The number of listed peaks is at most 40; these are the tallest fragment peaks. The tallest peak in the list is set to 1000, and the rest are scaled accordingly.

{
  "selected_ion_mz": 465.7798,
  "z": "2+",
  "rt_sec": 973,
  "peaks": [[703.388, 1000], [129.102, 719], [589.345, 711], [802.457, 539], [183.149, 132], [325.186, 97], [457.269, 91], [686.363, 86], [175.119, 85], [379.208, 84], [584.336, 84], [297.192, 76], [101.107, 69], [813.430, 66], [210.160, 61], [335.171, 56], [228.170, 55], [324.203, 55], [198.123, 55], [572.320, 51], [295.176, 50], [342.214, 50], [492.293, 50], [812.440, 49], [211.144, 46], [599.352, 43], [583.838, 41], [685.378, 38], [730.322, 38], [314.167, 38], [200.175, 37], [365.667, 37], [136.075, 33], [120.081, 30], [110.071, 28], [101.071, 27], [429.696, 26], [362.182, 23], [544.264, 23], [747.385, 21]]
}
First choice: KVNPIGFR
Conf.: 99%
Modified residues: none | Formula: C43H71N13O10 | Monoisotopic mass: 929.5447 Da | Matched intensity: 67% | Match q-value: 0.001 | Species: Akkermansia muciniphila | Observed mass: 929.545 Da | Termini: one end was not made by the enzyme
Peak annotations:
175.119: y1
379.208: y3
492.293: y4
589.345: y5
295.176: y5^2
703.388: y6
802.457: y7
228.170: b2
342.214: b3
362.182: y3-17
572.320: y5-17
686.363: y6-17
210.160: b2-18
211.144: b2-17
324.203: b3-18
325.186: b3-17
101.107: a1
200.175: a2
457.269: parent-17^2
120.081: immonium F

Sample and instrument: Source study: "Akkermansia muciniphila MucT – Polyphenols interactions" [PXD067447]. Derived from Akkermansia muciniphila ATCC BAA-835. The sample: strain: MucT (ATCC BAA-835); material: cells; medium: basal medium; treatment: vehicle control; time: 21 h. Enzyme: trypsin. Which instrument and fragmentation? Orbitrap Exploris 480 and HCD.